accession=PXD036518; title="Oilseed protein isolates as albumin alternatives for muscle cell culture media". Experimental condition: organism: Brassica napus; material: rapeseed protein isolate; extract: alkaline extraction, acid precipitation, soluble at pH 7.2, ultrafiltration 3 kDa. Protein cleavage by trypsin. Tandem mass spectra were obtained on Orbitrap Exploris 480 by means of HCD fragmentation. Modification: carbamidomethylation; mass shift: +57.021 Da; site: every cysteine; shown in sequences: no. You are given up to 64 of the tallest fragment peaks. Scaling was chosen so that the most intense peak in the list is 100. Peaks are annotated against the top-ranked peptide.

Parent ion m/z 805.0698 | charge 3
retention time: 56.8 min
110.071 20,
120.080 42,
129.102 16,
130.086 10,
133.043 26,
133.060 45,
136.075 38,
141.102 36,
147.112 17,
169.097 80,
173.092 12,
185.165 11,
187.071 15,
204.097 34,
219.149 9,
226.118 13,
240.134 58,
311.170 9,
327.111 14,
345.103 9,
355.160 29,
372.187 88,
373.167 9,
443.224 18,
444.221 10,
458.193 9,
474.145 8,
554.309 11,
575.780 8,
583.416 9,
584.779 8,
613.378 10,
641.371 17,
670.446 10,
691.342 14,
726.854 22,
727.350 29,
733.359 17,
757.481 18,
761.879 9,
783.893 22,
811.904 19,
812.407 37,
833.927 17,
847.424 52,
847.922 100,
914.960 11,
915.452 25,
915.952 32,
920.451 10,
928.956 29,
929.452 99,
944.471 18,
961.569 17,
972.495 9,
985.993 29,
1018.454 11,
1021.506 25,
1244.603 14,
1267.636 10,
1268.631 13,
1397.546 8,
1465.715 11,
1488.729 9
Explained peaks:
y1	133.060
y2	204.097
y4	372.187
y5	443.224
y9	847.424
b5	554.309
b9	944.471
b11++	584.779
b12	1267.636
b14++	727.350
b15++	783.893
b16++	812.407
b17++	847.922
b18++	929.452
b19++	985.993
b20++	1021.506
y2-NH3	187.071
y4-NH3	355.160
y15-NH3++	726.854
b11-H2O++	575.780
b18-H2O++	920.451
a2	185.165
int. AP-CO	141.102
int. AP	169.097
int. APA	240.134
int. APAA	311.170
imm H	110.071
imm F	120.080
imm Y	136.075
b12 iso1	1268.631
Proposed sequence: IVGFHGFADSHVN[+0.9840]ALGAYIAPAAN, fair
Precursor neutral mass: 2412.188 Da